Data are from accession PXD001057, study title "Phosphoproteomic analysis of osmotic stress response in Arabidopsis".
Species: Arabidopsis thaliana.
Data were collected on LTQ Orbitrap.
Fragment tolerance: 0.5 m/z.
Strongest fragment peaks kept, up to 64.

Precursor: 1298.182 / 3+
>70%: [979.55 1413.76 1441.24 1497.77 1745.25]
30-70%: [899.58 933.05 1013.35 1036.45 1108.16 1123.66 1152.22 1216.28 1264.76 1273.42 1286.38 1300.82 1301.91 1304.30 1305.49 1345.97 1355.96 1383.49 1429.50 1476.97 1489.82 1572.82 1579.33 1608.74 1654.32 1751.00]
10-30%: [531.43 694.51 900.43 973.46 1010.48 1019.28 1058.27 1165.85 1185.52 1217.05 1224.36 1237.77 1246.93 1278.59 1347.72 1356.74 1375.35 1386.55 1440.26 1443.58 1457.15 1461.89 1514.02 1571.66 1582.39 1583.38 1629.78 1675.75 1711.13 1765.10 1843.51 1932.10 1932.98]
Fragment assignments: -
Suggested sequence: no confident match